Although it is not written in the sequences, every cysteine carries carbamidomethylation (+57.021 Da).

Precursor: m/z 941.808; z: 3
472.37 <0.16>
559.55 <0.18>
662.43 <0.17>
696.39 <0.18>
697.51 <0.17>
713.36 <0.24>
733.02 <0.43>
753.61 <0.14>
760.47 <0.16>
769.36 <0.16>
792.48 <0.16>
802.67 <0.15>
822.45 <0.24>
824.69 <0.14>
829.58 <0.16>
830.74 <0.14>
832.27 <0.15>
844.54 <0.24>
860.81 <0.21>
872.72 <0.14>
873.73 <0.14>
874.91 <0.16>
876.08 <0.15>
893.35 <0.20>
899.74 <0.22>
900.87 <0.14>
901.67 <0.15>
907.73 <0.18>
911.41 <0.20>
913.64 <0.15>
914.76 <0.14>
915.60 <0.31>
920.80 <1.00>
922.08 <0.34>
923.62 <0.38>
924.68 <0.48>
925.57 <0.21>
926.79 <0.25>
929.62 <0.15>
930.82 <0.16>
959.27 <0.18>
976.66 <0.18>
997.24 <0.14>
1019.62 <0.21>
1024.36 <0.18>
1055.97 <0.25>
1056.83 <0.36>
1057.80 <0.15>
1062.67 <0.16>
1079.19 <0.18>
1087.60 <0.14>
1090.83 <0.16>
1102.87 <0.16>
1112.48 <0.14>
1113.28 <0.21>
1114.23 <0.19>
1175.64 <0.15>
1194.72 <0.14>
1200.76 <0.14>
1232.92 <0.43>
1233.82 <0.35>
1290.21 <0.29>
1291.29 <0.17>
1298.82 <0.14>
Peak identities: y(5) = 559.55, y(8) +GLD = 844.54, y(9) +A = 915.60, y(10) +M[Oxidation] = 1062.67, y(11) +L = 1175.64, y(20)^2+ = 1113.28, y(23)^2+ +PAA = 1232.92, y(24)^2+ +D = 1290.21, b(7) = 713.36, b(13)^2+ = 733.02, b(8)-18 = 792.48
First choice: FPDPAANPYLCFAALLM[Oxidation]AGLDGIKNK, probability 0.90
Elemental formula: C129H199N31O36S2; Theoretical neutral mass: 2822.4135 Da; Matched intensity: 21%; Bonds covered: 10 of 25; Order not fixed by the main ion series: F1-P2, P4-A6, P8-A13, A14-L15, G19-D21, G22-K26

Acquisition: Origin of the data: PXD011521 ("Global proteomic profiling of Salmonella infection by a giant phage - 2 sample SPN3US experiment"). The study profiles the proteome of Salmonella enterica serovar Typhimurium cells infected with the giant phage SPN3US. It compares them with an uninfected culture at 20 minutes post infection. Each sample's gel lane was cut into six slices that were analysed separately. Digestion of the proteins employed trypsin. The peptides were measured on LTQ Orbitrap Velos. Fragment masses are of low resolution, good to about 0.5 m/z.